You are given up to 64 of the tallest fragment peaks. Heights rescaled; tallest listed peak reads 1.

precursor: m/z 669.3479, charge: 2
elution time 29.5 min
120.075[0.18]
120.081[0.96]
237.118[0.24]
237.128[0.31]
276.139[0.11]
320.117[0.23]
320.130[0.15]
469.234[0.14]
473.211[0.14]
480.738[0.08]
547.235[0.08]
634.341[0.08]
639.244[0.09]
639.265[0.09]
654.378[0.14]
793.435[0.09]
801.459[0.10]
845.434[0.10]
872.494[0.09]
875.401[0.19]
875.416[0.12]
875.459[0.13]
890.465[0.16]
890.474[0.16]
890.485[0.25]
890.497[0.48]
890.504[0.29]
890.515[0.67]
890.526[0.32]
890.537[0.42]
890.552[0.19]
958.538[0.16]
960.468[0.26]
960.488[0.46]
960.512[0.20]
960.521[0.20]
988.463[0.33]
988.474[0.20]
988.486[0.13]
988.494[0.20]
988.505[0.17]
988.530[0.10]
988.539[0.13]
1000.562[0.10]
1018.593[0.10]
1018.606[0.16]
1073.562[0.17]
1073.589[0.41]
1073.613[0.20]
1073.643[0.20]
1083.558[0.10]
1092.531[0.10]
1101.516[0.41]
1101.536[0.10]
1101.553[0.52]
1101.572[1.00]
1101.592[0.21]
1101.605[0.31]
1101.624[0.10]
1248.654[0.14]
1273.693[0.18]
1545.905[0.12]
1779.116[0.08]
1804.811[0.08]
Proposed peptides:
  DGFQPSRSIIFA, 0.99
Modifications: none
Chemical formula: C61H92N16O18
Error: +2.8 ppm
Matched intensity: 32%
Bonds covered: 7 of 11
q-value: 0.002
From protein: Transferrin receptor protein 1 (TFRC, P02786)
Position in protein: 440-451
Taxon: Homo sapiens
Annotated peaks:
y2 237.128
y7 793.435
y8 890.504
y9 1018.593
b3 320.130
b8 875.401
b9 988.486
b10 1101.572
b11 1248.654
y8-H2O 872.494
y9-H2O 1000.562
b10-H2O 1083.558
a9 960.488
a10 1073.589
imm F 120.081

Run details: The biological material was derived from Homo sapiens. Recorded for this sample: run type: fraction series; strain: IHW09075; material: HLA-homozygous B lymphoblastoid cells; medium: RPMI with 15% fetal bovine serum and sodium pyruvate; extract: HLA-DQ-bound peptides (SPVL3 antibody affinity eluate); fraction: RP-HPLC fraction 23. The peptides were analyzed without enzymatic digestion. Acquired on TripleTOF 5600.